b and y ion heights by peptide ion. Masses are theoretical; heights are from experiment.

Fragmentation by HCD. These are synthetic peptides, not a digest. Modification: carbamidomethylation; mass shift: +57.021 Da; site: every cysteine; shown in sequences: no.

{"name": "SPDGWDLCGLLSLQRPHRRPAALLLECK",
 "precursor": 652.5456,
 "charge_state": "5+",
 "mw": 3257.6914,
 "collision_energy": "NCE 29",
 "peaks": [[147.113, 3, "y1"], [185.092, 7, "b2"], [300.119, 4, "b3"], [307.143, 7, "y2"], [357.140, 2, "b4"], [543.220, 1, "b5"], [549.270, 1, "y4"], [653.379, 100, "y16+++"], [658.247, 2, "b6"], [662.354, 1, "y5"], [682.390, 5, "y17+++"], [720.085, 5, "y18+++"], [776.786, 8, "y20+++"], [830.130, 6, "y21+++"], [866.455, 1, "b23+++"], [867.825, 2, "y22+++"], [906.167, 4, "y23+++"], [1025.543, 1, "y26+++"]]}

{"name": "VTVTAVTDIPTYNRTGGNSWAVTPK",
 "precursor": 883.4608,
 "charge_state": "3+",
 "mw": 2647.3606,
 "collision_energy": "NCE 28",
 "peaks": [[147.113, 11, "y1"], [201.123, 50, "b2"], [244.166, 59, "y2"], [345.213, 27, "y3"], [401.239, 16, "b4"], [444.282, 14, "y4"], [472.277, 24, "b5"], [571.345, 9, "b6"], [787.420, 18, "b8"], [826.413, 12, "y15++"], [874.939, 100, "y16++"], [931.481, 45, "y17++"], [988.995, 19, "y18++"], [1039.519, 73, "y19++"], [1089.053, 42, "y20++"], [1124.572, 20, "y21++"], [1175.095, 22, "y22++"]]}

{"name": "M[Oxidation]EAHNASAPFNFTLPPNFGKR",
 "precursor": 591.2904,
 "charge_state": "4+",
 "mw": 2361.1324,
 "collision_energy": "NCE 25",
 "peaks": [[175.119, 3, "y1"], [277.085, 2, "b2"], [300.116, 4, "b5++"], [335.634, 13, "b6++"], [359.703, 3, "y6++"], [379.150, 13, "b7++"], [408.230, 100, "y7++"], [414.669, 8, "b8++"], [430.903, 2, "y11+++"], [463.195, 11, "b9++"], [464.772, 13, "y8++"], [485.181, 2, "b4"], [512.277, 81, "y13+++"], [515.296, 25, "y9++"], [535.956, 4, "y14+++"], [536.729, 6, "b10++"], [564.967, 6, "y15+++"], [588.830, 24, "y10++"], [593.751, 17, "b11++"], [621.347, 3, "y5"], [645.851, 25, "y11++"], [667.285, 16, "b12++"], [670.261, 5, "b6"], [717.809, 5, "b13++"], [719.385, 19, "y12++"], [739.040, 3, "y20+++"], [757.293, 5, "b7"], [767.912, 35, "y13++"], [803.430, 5, "y14++"], [815.452, 73, "y7"], [828.331, 55, "b8"], [846.946, 6, "y15++"], [928.536, 7, "y8"], [1029.584, 4, "y9"], [1072.452, 4, "b10"], [1186.495, 3, "b11"]]}